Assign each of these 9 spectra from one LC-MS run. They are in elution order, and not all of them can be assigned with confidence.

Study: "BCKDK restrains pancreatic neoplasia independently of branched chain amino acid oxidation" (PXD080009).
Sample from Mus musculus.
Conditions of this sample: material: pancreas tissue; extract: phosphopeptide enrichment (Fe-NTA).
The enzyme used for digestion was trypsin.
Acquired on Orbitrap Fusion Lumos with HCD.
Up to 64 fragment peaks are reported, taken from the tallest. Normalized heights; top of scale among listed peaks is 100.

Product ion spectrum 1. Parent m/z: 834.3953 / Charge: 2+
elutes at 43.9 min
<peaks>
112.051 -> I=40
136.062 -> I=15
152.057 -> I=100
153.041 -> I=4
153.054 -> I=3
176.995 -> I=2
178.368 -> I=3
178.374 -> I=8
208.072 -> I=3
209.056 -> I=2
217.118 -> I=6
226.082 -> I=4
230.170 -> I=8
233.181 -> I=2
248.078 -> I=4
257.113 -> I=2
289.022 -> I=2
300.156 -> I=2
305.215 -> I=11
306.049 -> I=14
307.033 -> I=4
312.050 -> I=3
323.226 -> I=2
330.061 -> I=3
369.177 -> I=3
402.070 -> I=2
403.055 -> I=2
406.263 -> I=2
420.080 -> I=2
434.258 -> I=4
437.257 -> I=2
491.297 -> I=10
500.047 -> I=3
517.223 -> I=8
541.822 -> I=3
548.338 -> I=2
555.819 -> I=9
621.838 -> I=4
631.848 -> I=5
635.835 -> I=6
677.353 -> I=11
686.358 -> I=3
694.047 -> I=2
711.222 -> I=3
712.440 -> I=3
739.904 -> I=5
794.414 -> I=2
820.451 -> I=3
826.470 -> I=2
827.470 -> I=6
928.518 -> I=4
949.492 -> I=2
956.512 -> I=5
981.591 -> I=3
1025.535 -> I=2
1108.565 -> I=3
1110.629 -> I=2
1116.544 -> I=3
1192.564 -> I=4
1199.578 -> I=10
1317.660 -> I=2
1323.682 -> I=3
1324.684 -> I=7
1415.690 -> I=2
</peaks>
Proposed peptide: (tmtpro)-EK(tmtpro)DEC(cam)T(ph)PT
Reliability: 70%
Measured neutral mass: 1666.776 Da
Peak annotations: intact tag 305.215, b6-H3PO4^2+ 677.353, b4^2+ 555.819, y2 217.118, b5^2+ 635.835, b1 434.258, b3 981.591, y3-H3PO4 300.156, b4 1110.629, a1 406.263

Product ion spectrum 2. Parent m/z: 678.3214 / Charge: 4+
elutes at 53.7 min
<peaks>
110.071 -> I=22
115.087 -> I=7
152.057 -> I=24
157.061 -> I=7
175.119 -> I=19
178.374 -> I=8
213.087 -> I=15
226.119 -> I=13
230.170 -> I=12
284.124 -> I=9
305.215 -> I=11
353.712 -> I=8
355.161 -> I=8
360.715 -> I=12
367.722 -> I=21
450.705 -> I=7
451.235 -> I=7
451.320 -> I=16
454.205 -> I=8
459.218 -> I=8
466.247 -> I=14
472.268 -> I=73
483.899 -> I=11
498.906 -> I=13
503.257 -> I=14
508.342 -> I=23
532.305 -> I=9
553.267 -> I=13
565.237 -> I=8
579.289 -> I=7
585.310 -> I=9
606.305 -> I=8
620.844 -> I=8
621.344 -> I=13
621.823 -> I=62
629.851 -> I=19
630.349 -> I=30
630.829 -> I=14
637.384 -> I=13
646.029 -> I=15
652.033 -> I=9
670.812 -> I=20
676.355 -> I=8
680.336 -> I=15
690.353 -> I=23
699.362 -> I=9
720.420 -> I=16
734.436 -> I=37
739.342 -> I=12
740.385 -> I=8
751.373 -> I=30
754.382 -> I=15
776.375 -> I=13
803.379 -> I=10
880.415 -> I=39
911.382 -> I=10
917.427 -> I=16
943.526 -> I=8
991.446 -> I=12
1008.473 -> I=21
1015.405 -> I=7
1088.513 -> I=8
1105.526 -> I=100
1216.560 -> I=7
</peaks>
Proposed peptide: (tmtpro)-SSARPGT(ph)PSDHQPQEATQFER
Reliability: 65%
Alternative assignments: (tmtpro)-S(ph)SARPGTPSDHQPQEATQFER (25%); (tmtpro)-SS(ph)ARPGTPSDHQPQEATQFER (5%)
Measured neutral mass: 2709.256 Da
Peak annotations, assuming the first: y9 1105.526, b7-H3PO4^2+ 472.268, b10-H3PO4^2+ 621.823, y7 880.415, y6 751.373, b11-H3PO4^2+ 690.353, immonium H 110.071, y8 1008.473, b10^2+ 670.812, y1 175.119, b12-H3PO4^2+ 754.382, y5 680.336, y9^2+ 553.267, y3^2+ 226.119, b11^2+ 739.342, y8-NH3 991.446, intact tag 305.215, b3-H2O 532.305, int PSDHQ 565.237, b7-H3PO4 943.526, int PQE 355.161, b4^2+ 353.712, y10-NH3 1216.560, y3 451.235, y4 579.289

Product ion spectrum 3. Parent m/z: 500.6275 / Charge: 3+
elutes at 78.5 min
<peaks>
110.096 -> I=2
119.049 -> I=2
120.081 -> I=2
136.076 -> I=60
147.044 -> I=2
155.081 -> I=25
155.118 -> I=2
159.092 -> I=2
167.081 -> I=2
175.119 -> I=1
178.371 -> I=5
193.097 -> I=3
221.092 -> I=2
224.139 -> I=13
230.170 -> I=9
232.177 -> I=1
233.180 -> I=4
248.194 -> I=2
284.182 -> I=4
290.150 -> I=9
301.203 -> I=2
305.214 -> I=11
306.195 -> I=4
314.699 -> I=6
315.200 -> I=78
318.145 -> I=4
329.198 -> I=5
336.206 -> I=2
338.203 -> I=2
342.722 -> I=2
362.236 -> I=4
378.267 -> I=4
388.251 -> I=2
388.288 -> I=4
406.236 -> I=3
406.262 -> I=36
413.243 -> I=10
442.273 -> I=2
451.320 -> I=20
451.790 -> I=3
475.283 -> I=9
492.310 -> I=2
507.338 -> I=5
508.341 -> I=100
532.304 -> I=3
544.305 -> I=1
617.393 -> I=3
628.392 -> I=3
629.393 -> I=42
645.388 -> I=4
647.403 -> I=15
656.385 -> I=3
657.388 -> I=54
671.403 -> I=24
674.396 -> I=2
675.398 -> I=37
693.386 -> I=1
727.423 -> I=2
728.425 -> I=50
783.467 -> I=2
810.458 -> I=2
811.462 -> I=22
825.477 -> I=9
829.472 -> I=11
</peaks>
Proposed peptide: (tmtpro)-TS(-h2o)SLPGYGK(tmtpro)
Reliability: 50%
Alternative assignments: (tmtpro)-TSS(-h2o)LPGYGK(tmtpro) (35%)
Measured neutral mass: 1498.861 Da
Peak annotations, assuming the first: y2 508.341, immonium Y 136.076, b4-H2O 657.388, y4 728.425, b4 675.398, b1 406.262, int PG 155.081, y3 671.403, b6-H2O 811.462, y1 451.320, a4 647.403, intact tag 305.214, b6 829.472, y5^2+ 413.243, y5 825.477, b2 475.283, a1 378.267, int PGY 318.145, int GY-CO 193.097, int GY 221.092, y3^2+ 336.206, b3-H2O 544.305

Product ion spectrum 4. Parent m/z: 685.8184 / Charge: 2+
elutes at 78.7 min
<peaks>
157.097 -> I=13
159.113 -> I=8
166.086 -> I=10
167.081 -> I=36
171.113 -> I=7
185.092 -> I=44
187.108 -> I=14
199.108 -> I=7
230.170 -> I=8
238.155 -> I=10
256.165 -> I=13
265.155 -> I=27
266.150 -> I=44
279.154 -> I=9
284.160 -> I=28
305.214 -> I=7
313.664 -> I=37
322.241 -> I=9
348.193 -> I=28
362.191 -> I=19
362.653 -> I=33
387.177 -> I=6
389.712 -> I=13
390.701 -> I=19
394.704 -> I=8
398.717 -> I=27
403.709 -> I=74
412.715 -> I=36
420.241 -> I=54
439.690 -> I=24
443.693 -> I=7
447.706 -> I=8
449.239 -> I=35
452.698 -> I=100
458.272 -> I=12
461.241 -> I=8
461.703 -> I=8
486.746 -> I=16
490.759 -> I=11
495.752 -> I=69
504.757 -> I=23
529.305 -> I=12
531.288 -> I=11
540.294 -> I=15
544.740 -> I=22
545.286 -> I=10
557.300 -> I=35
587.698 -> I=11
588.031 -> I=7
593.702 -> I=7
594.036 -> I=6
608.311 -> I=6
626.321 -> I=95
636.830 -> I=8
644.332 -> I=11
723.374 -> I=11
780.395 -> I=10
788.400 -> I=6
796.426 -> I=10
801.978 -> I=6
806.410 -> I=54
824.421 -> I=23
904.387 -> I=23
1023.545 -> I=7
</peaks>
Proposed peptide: (tmtpro)-DHS(ph)PTPSVF
Reliability: 99%
Measured neutral mass: 1369.622 Da
Peak annotations: b5-H2O^2+ 452.698, b3-H3PO4 626.321, b1 420.241, int PSV-H2O 266.150, b5-H3PO4^2+ 412.715, y4 449.239, b2 557.300, int PSV 284.160, y2 265.155, b5-H2O 904.387, b5-H3PO4 824.421, b7-H3PO4^2+ 504.757, b7-H2O^2+ 544.740, b4-H3PO4^2+ 362.191, a2 529.305, b4-H3PO4 723.374, y1 166.086, b6-H3PO4^2+ 461.241, prec-H3PO4^2+ 636.830, b5^2+ 461.703, intact tag 305.214

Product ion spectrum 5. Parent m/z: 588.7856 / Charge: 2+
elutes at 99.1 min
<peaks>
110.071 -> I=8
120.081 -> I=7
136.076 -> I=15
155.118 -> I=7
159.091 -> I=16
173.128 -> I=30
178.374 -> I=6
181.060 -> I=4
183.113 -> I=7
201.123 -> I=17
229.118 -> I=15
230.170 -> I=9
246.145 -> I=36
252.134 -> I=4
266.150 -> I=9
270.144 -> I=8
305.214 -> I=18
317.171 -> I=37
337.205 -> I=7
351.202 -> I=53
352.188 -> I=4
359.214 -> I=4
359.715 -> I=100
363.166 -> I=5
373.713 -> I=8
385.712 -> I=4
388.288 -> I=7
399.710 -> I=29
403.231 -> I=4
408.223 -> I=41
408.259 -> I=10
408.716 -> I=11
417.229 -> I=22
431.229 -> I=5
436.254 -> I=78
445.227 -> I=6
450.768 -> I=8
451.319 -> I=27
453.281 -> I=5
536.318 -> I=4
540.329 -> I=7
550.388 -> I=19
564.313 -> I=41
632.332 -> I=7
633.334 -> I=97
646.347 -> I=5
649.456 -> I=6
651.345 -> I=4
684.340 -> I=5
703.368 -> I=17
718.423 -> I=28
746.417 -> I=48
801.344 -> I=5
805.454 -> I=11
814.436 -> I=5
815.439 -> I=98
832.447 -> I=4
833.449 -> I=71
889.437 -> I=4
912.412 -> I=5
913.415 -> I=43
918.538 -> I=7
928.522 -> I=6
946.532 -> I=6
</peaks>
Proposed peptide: (tmtpro)-MQS(ph)LSLN
Reliability: 99%
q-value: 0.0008
Measured neutral mass: 1175.557 Da
Peak annotations: b3-H3PO4 633.334, b1 436.254, b5-H3PO4 833.449, b4-H3PO4 746.417, b5-H2O 913.415, b2 564.313, y2 246.145, intact tag 305.214, y2-NH3 229.118, a1 408.259, b6-H3PO4 946.532, a2 536.318

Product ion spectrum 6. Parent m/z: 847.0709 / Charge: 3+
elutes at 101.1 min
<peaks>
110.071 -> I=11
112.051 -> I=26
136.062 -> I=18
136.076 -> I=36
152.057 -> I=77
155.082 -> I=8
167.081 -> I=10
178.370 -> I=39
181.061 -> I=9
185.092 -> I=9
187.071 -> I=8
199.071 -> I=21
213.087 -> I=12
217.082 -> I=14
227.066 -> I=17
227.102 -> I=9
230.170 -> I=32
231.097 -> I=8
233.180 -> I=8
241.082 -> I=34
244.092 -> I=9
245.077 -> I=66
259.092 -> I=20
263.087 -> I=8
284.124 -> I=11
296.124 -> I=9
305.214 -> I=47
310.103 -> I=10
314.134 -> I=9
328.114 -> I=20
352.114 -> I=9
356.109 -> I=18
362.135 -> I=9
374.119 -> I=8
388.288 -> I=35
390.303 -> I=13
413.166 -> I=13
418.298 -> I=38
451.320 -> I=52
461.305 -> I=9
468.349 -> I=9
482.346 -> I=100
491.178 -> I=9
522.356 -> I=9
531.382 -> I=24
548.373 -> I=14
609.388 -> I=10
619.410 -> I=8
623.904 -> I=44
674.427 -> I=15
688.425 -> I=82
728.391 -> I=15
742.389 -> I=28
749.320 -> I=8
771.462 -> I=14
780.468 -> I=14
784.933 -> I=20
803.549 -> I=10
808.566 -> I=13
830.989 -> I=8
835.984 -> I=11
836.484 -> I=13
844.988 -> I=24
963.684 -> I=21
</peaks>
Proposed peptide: (tmtpro)-LLK(tmtpro)PGEEPS(ph)EYTDEED
Reliability: 40%
Alternative assignments: (tmtpro)-LLK(tmtpro)PGEEPSEY(ph)TDEED (30%); (tmtpro)-LLK(tmtpro)PGEEPSEYT(ph)DEED (30%)
Measured neutral mass: 2538.191 Da
Peak annotations, assuming the first: b3^2+ 482.346, b7^2+ 688.425, y2-H2O 245.077, intact tag 305.214, b6^2+ 623.904, b1 418.298, immonium Y 136.076, b2 531.382, b3 963.684, b9-H3PO4^2+ 771.462, a1 390.303, int PGEE 413.166, b10-H3PO4^2+ isotope 836.484, int PGE 284.124, b10-H3PO4^2+ 835.984, b4-NH3^2+ 522.356, y3-H2O 374.119, y2 263.087

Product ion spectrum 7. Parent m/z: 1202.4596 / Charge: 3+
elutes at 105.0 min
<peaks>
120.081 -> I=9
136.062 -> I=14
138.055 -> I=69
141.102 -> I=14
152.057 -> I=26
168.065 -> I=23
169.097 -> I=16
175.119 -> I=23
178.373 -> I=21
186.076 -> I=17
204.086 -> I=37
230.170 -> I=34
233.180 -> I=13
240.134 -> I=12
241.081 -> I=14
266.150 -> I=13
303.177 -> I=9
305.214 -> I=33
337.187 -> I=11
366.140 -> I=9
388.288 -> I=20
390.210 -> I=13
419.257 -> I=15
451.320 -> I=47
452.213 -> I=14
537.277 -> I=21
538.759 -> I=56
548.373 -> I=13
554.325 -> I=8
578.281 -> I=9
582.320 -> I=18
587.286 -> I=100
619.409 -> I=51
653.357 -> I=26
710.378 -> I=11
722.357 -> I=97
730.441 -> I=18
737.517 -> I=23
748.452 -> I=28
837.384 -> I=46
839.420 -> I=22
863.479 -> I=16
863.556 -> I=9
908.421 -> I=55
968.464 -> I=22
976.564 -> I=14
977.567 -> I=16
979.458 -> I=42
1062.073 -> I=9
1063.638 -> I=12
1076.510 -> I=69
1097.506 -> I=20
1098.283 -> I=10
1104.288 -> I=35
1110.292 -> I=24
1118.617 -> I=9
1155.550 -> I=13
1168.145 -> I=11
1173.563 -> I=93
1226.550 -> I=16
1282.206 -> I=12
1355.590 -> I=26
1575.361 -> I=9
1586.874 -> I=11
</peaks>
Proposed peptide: (tmtpro)-NYAGEEEEEGS(ph)GS(ph)S(ph)EGFEPPAADGQFSGAR
Reliability: 85%
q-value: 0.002
Measured neutral mass: 3604.357 Da
Peak annotations: y12^2+ 587.286, y7 722.357, y12 1173.563, y11 1076.510, y11^2+ 538.759, y9 908.421, y8 837.384, y10 979.458, intact tag 305.214, b9 1355.590, b3 653.357, y1 175.119, b6 968.464, b5 839.420, y5 537.277, b7 1097.506, b2 582.320, b8 1226.550, int PA 169.097, b1 419.257, int PPAAD 452.213, int PA-CO 141.102, y12-H2O 1155.550, int PPA 266.150, y4 390.210, int PAA 240.134, b4 710.378, int PPAA 337.187, immonium F 120.081, y12-H2O^2+ 578.281, y3 303.177, a2 554.325

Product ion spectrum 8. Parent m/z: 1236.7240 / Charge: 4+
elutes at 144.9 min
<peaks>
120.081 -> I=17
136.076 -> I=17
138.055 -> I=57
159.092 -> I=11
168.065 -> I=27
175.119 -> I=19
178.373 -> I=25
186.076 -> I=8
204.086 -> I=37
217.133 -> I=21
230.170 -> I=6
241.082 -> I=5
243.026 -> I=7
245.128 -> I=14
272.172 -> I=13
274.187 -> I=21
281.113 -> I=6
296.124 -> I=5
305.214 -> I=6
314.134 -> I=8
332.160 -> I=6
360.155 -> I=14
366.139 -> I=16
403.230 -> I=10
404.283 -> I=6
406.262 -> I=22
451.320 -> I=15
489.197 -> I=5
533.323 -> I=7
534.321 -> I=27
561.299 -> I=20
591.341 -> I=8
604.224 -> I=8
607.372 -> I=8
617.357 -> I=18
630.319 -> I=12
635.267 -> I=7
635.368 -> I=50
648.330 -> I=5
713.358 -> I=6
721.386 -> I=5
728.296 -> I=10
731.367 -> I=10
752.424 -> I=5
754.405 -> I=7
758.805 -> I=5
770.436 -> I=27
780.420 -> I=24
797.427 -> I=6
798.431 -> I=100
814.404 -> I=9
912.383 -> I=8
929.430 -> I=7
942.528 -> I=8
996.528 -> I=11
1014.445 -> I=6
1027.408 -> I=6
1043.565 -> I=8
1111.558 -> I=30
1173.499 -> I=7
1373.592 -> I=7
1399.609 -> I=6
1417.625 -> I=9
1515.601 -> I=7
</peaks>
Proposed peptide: (tmtpro)-TQTYPTDWSDDES(ph)NNPFS(ph)STDANGDSNPFDEDTTS(ph)GTEVR
Reliability: 30%
Alternative assignments: (tmtpro)-TQTYPTDWS(ph)DDESNNPFS(ph)STDANGDSNPFDEDTTS(ph)GTEVR (25%); (tmtpro)-TQTYPTDWS(ph)DDES(ph)NNPFSSTDANGDSNPFDEDTTS(ph)GTEVR (25%)
Measured neutral mass: 4942.867 Da
Peak annotations, assuming the first: b4 798.431, b3 635.368, b7 1111.558, b2 534.321, a4 770.436, b4-H2O 780.420, b1 406.262, int PF-CO 217.133, y2 274.187, y5 561.299, y1 175.119, b3-H2O 617.357, immonium Y 136.076, immonium F 120.081, int PF 245.128, int PFD 360.155, y6-H3PO4 630.319, b6 996.528, immonium W 159.092, y6 728.296, y7-H3PO4 731.367, y3 403.230, a3 607.372, int PFDED 604.224, y8-H2O 912.383, int PTD 314.134, y13-H2O 1515.601, intact tag 305.214, y9-H2O 1027.408, int PFDE 489.197, int PTD-H2O 296.124

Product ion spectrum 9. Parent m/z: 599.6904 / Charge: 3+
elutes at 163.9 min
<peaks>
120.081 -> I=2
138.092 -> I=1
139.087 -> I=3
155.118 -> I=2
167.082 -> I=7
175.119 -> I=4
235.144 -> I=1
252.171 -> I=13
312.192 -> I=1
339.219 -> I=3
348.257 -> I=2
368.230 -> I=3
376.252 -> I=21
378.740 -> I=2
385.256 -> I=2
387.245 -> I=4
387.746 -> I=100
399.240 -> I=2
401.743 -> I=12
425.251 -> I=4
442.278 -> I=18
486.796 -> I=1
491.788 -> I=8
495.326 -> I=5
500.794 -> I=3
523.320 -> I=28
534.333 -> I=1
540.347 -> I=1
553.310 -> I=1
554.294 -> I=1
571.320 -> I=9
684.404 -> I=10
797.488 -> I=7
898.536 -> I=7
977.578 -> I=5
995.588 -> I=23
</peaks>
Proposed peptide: (tmtpro)-AFLS(-h2o)PPTLLEGPLR
Reliability: 85%
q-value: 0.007
Measured neutral mass: 1796.049 Da
Peak annotations: b2 523.320, y9 995.588, b1 376.252, y4 442.278, y6 684.404, y5 571.320, int S(-h2o)P 167.082, y8 898.536, y7 797.488, a2 495.326, y9-H2O 977.578, y4-NH3 425.251, y1 175.119, int S(-h2o)P-CO 139.087, y3-NH3 368.230, a1 348.257, immonium F 120.081, y3 385.256, y5-H2O 553.310, y5-NH3 554.294, int PTL 312.192